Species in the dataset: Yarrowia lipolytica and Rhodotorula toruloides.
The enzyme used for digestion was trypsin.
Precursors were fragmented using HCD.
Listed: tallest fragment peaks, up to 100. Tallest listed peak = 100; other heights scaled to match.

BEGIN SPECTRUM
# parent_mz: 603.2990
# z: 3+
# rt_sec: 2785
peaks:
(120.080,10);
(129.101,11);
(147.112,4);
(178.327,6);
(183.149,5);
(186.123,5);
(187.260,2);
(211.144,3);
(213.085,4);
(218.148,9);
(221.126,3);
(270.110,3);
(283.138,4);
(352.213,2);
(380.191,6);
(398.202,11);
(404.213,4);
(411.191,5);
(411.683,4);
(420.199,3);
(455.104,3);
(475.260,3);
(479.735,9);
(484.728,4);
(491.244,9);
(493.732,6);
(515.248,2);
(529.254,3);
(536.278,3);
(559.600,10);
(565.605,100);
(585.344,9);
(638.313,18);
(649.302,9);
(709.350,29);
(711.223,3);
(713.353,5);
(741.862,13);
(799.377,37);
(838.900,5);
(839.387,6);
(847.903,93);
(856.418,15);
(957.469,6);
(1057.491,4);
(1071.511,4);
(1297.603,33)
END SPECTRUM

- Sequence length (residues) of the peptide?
  Residues: 17.

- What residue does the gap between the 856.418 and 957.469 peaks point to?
  The distance between the peaks is 101.051, which fits the residue mass of threonine (T), 101.048.

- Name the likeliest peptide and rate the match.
  IPDGKPENTFAFSGEAK
Estimated confidence: very strong, 99%

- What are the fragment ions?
  120.08  F immonium
129.10  y1-H2O
147.11  y1
183.15  a2
186.12  GK internal
211.14  b2
213.09  PD internal
218.15  y2
270.11  PDG internal
398.20  PDGK internal
404.21  y4
420.20  y8-NH3++
491.24  y5
565.61  y16+++
638.31  y6
649.30  y12++
709.35  y7
713.35  y13++
741.86  y14++
799.38  y15++
838.90  y16-H2O++
839.39  y8-NH3
847.90  y16++
856.42  y8
957.47  y9
1071.51  y10
1297.60  y12